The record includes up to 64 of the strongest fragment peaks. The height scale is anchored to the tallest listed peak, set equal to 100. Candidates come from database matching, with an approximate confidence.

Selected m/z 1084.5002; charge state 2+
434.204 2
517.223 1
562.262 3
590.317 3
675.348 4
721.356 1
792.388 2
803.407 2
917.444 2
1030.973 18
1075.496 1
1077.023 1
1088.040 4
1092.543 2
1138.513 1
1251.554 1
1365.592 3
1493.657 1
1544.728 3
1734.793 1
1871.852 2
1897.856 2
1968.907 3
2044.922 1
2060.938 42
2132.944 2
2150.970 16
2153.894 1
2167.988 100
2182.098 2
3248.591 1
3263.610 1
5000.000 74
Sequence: AQAYQLQNNTDEAMNDLTK
Estimated confidence: strong
Formula: C89H142N26O35S
Calculated mass: 2166.9852 Da
Cleavages seen: 10 of 18
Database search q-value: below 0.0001
Protein match: Tetratricopeptide repeat-containing protein (B3VZZ7)
Protein positions: 85-103
Measured neutral mass: 2166.986 Da
Fragment ions:
| m/z | ion |
|---|---|
| 2167.988 | precursor |
| 675.348 | b6 |
| 1968.907 | y17 |
| 562.262 | b5 |
| 590.317 | y5 |
| 1365.592 | y12 |
| 803.407 | b7 |
| 434.204 | b4 |
| 1897.856 | y16 |
| 792.388 | y7 |
| 917.444 | b8 |
| 721.356 | y6 |
| 1251.554 | y11 |
| 1734.793 | y15 |
| 1075.496 | precursor-H2O 2+ |
| 1493.657 | y13 |

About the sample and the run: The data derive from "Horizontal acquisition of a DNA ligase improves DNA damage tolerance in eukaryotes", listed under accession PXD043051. The biological material was derived from Adineta vaga. Sample conditions: material: whole animal soluble protein extract. Proteins were cut into peptides with trypsin. MS instrument: timsTOF Pro.